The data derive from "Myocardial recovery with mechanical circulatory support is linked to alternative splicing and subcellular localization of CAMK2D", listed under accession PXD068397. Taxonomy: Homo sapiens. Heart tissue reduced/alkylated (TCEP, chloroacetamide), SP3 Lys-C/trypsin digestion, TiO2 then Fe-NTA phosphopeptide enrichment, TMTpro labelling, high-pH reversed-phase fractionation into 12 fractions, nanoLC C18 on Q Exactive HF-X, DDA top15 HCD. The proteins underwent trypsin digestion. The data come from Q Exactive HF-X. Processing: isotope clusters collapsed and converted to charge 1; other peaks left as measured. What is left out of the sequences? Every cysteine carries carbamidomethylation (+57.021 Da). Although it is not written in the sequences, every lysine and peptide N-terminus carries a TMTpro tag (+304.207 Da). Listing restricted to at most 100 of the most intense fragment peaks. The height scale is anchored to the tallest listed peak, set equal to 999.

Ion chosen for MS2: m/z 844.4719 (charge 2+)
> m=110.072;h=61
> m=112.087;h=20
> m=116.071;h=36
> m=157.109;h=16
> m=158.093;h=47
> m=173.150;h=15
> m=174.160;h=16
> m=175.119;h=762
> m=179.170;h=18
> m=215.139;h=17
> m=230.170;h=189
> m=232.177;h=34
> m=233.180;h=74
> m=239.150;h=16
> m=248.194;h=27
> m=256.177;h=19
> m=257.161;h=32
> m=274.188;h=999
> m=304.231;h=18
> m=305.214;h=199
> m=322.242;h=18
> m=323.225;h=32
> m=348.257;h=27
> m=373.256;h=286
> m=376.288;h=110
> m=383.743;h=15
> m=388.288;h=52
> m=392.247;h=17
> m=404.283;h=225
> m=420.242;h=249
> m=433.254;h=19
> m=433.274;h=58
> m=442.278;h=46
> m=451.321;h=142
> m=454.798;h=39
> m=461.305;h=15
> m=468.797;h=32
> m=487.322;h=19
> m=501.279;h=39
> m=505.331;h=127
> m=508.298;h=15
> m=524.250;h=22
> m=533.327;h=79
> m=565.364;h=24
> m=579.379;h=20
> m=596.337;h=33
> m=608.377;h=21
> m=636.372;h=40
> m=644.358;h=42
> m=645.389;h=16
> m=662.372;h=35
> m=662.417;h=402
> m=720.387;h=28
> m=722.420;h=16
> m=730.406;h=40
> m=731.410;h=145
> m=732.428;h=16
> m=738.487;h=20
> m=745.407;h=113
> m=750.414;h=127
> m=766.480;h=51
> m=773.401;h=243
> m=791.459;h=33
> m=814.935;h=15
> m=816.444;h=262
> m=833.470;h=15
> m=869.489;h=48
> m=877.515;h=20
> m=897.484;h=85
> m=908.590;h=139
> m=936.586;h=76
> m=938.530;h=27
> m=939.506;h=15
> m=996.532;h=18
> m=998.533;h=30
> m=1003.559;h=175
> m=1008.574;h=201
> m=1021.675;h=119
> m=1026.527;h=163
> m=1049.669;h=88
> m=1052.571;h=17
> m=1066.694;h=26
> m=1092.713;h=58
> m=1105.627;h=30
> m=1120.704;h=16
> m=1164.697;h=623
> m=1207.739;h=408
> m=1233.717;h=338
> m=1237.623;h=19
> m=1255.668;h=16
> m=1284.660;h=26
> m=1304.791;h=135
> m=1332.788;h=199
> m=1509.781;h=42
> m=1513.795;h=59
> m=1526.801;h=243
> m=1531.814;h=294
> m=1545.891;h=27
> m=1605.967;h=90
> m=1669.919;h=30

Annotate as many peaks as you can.
451.321 y1, 565.364 y2, 662.417 y3, 791.459 y4, 938.530 y5, 1052.571 y6, 1284.660 y8, 404.283 b1, 505.331 b2, 636.372 b3, 750.414 b4, 897.484 b5, 1026.527 b6, 1237.623 b8, 645.389 y3-NH3, 487.322 b2-H2O, 376.288 a1, 608.377 a3, 722.420 a4, 869.489 a5, 998.533 a6, 305.214 tag ion

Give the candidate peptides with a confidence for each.
VTMNFEPNK
P(correct): 0.99
Other candidates: none

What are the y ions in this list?
y1, y2, y3, y4, y5, y6 and y8.

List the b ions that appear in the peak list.
b1, b2, b3, b4, b5, b6 and b8.